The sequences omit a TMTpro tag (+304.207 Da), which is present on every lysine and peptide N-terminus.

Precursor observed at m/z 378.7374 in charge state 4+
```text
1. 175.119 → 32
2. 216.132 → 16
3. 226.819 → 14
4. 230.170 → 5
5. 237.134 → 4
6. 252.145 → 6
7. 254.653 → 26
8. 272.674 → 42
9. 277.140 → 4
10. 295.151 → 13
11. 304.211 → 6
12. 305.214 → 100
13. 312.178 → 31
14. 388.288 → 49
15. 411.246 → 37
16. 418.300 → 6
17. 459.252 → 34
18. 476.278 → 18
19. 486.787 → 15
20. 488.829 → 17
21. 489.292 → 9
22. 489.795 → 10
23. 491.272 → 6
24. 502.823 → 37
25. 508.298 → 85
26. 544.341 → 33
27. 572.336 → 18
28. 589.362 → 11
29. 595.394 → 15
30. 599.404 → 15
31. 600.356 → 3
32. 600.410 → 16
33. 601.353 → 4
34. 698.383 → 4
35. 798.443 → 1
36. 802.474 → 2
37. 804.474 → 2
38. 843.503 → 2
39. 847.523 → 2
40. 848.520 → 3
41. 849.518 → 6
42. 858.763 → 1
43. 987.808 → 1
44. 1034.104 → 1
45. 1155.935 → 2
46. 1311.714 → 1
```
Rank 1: D(-h2o)GLKPVHR
Est. probability: 0.90
Chemical formula: C56[13C]14H116N16[15N]4O16
Theoretical neutral mass: 1510.9229 Da
Mass error: -1.6 ppm
Share of listed intensity explained: 60%
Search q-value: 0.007
Organism: Bdellovibrio bacteriovorus
Residues the ladder does not order: D1-G2
Assignments: 175.119 = y1 | 312.178 = y2 | 411.246 = y3 | 508.298 = y4 | 254.653 = y4++ | 459.252 = b2 | 572.336 = b3 | 502.823 = b4++ | 295.151 = y2-NH3 | 491.272 = y4-NH3 | 544.341 = a3 | 237.134 = int VH | 305.214 = intact tag

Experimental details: Digestion of the proteins employed trypsin. The spectra were recorded on Orbitrap Fusion Lumos.